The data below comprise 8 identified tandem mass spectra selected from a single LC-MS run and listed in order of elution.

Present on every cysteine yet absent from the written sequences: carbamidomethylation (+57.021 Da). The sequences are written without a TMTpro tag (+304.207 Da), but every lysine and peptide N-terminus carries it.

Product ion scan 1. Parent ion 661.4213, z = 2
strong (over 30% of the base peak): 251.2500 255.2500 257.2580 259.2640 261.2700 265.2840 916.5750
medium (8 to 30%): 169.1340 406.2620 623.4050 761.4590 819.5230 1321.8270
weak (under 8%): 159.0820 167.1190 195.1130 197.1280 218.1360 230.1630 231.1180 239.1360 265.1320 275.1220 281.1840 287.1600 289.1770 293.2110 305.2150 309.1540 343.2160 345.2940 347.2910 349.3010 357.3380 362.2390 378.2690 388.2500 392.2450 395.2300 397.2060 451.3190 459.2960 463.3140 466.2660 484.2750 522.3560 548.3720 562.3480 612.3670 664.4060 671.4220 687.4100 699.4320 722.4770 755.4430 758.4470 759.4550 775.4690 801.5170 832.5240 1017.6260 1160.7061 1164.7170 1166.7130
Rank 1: TPPVTAK (prob. 90%)
PTMs: only the fixed ones; Precursor mass error: +1.4 ppm; Cleavages seen: 6 of 6; Organism: Cricetulus griseus; Neutral mass: 1320.828 Da; Stretches of unproven order: none
Assignments: 451.3190 = y1 | 522.3560 = y2 | 623.4050 = y3 | 722.4770 = y4 | 819.5230 = y5 | 916.5750 = y6 | 406.2620 = b1 | 699.4320 = b4 | 801.5170 = y5-H2O | 378.2690 = a1 | 1321.8270 = parent | 305.2150 = whole tag

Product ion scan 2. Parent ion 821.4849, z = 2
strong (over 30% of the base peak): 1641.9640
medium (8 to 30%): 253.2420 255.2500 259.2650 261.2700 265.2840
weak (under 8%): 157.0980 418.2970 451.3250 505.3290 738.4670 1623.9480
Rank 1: LSPSQSTVSK (prob. 90%)
PTMs: only the fixed ones; Precursor mass error: -2.5 ppm; Cleavages seen: 4 of 9; Organism: Cricetulus griseus; Neutral mass: 1640.955 Da; Stretches of unproven order: P3-S6, T7-S9
Assignments: 451.3250 = y1 | 738.4670 = y4 | 418.2970 = b1 | 505.3290 = b2 | 1641.9640 = parent

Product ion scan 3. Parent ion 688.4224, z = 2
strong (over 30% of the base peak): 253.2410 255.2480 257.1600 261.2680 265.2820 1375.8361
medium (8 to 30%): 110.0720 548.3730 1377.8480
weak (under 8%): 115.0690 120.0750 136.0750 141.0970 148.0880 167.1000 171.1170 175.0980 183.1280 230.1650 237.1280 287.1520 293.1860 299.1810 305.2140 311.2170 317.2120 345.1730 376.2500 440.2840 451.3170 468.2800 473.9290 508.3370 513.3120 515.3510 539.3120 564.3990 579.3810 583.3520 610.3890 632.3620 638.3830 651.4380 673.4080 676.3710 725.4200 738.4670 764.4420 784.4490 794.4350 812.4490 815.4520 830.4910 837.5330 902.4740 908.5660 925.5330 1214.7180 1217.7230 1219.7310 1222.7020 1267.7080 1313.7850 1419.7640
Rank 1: YAVSSIK (prob. 90%)
PTMs: only the fixed ones; Precursor mass error: -4.8 ppm; Cleavages seen: 6 of 6; Neutral mass: 1374.830 Da; Stretches of unproven order: none
Assignments: 451.3170 = y1 | 564.3990 = y2 | 651.4380 = y3 | 738.4670 = y4 | 837.5330 = y5 | 908.5660 = y6 | 468.2800 = b1 | 539.3120 = b2 | 638.3830 = b3 | 725.4200 = b4 | 812.4490 = b5 | 925.5330 = b6 | 794.4350 = b5-H2O | 440.2840 = a1 | 610.3890 = a3 | 784.4490 = a5 | 1375.8361 = parent | 136.0750 = imm. Y | 305.2140 = whole tag

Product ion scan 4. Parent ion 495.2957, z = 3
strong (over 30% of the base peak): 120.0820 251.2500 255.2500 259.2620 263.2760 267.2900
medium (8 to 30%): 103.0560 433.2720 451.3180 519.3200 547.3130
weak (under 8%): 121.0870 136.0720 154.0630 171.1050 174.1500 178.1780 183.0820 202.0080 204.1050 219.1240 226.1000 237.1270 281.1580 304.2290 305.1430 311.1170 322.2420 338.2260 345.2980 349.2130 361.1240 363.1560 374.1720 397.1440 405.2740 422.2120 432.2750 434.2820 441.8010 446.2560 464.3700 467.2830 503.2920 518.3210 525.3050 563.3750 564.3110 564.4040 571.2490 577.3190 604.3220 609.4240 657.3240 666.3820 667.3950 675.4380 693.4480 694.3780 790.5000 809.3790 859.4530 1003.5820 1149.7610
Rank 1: QNFPELK (prob. 99%)
PTMs: only the fixed ones; Precursor mass error: -2.6 ppm; Cleavages seen: 6 of 6; Organism: Cricetulus griseus; Neutral mass: 1482.865 Da; Stretches of unproven order: none
Assignments: 451.3180 = y1 | 564.4040 = y2 | 693.4480 = y3 | 790.5000 = y4 | 433.2720 = b1 | 547.3130 = b2 | 694.3780 = b3 | 675.4380 = y3-H2O | 338.2260 = y3-H2O++ | 405.2740 = a1 | 519.3200 = a2 | 666.3820 = a3 | 374.1720 = int(FPE) | 120.0820 = imm. F | 121.0870 = imm. F isotope

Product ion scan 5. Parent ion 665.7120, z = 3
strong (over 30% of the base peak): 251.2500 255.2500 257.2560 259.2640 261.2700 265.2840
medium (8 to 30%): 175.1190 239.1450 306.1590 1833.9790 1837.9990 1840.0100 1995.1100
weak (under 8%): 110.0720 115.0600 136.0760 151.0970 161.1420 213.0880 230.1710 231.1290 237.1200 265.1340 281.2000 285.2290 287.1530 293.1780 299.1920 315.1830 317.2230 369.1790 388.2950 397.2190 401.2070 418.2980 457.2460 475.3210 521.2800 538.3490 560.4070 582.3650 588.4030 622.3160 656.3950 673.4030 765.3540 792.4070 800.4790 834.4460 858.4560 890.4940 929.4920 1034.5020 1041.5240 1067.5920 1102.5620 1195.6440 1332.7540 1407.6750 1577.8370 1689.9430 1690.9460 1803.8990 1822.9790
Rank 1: LGLPDENKVDMR (prob. 90%)
PTMs: only the fixed ones; Precursor mass error: +1.3 ppm; Cleavages seen: 6 of 11; Neutral mass: 1994.114 Da; Stretches of unproven order: P4-D5, E6-D10
Assignments: 175.1190 = y1 | 306.1590 = y2 | 1195.6440 = y7 | 1577.8370 = y11 | 418.2980 = b1 | 475.3210 = b2 | 588.4030 = b3 | 800.4790 = b5 | 1689.9430 = b10 | 560.4070 = a3 | 1995.1100 = parent | 1690.9460 = b10 isotope

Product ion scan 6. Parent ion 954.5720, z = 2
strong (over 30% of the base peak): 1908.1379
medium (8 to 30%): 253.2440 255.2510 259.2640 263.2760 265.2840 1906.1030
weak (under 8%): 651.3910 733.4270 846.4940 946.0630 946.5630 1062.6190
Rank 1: QTQAILQAVAEK (prob. 90%)
PTMs: only the fixed ones; Precursor mass error: -2.2 ppm; Cleavages seen: 3 of 11; Organism: Cricetulus griseus; Neutral mass: 1907.129 Da; Stretches of unproven order: Q1-A4, L6-V9, A10-K12
Assignments: 651.3910 = y3 | 733.4270 = b4 | 846.4940 = b5 | 946.0630 = parent-NH3++ | 1908.1379 = parent | 946.5630 = parent-NH3++ isotope

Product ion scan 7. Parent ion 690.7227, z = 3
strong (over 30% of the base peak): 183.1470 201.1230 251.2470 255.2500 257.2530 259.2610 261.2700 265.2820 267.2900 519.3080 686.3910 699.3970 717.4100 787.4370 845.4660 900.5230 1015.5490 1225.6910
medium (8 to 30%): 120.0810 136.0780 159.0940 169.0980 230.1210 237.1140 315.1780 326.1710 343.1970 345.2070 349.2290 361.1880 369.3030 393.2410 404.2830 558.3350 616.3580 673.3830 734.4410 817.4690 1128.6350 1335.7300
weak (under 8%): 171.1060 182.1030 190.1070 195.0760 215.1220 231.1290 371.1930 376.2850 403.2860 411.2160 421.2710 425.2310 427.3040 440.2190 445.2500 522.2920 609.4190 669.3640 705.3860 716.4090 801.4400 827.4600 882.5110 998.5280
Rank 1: VDPTQPIDLTQLVNGR (prob. 99%)
PTMs: only the fixed ones; Precursor mass error: +1.0 ppm; Cleavages seen: 12 of 15; Neutral mass: 2069.146 Da; Stretches of unproven order: V13-R16
Assignments: 445.2500 = y4 | 558.3350 = y5 | 686.3910 = y6 | 787.4370 = y7 | 900.5230 = y8 | 1015.5490 = y9 | 1128.6350 = y10 | 1225.6910 = y11 | 404.2830 = b1 | 519.3080 = b2 | 616.3580 = b3 | 717.4100 = b4 | 845.4660 = b5 | 669.3640 = y6-NH3 | 882.5110 = y8-H2O | 998.5280 = y9-NH3 | 1335.7300 = y12-H2O | 699.3970 = b4-H2O | 827.4600 = b5-H2O | 376.2850 = a1 | 817.4690 = a5 | 326.1710 = int(PID) | 343.1970 = int(LTQ)

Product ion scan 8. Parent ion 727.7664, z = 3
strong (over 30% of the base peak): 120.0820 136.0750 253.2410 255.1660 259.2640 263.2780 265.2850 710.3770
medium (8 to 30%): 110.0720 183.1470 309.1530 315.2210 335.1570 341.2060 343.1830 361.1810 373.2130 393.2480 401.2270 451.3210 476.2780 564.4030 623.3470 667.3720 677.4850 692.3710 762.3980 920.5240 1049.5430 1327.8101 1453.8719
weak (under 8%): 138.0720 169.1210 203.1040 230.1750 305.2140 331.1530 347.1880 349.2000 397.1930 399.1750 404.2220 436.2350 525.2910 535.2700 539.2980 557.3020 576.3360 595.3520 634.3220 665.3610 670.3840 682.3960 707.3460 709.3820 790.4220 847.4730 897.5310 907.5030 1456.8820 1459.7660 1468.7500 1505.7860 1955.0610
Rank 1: GNFSPIELDNLLLK (prob. 99%)
PTMs: only the fixed ones; Precursor mass error: +3.3 ppm; Cleavages seen: 8 of 13; Neutral mass: 2180.277 Da; Stretches of unproven order: G1-N2, P5-I6, L8-L11
Assignments: 451.3210 = y1 | 564.4030 = y2 | 677.4850 = y3 | 476.2780 = b2 | 623.3470 = b3 | 710.3770 = b4 | 920.5240 = b6 | 1049.5430 = b7 | 692.3710 = b4-H2O | 595.3520 = a3 | 120.0820 = imm. F | 305.2140 = whole tag

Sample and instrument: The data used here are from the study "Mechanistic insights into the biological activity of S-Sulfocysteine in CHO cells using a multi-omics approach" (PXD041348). Source organism: Cricetulus griseus. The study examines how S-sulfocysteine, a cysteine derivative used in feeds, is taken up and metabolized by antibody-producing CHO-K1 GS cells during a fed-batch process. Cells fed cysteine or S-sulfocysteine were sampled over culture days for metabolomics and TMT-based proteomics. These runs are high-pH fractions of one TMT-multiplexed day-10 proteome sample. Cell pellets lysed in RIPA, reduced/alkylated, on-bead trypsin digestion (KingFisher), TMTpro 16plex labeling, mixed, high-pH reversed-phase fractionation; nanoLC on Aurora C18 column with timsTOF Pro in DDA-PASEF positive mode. The sample: run type: fraction series; strain: CHO-K1 GS; material: cells; extract: tryptic peptides, high pH reversed-phase fraction; fraction: fraction 3. Protein cleavage by trypsin. Acquisition instrument: timsTOF Pro.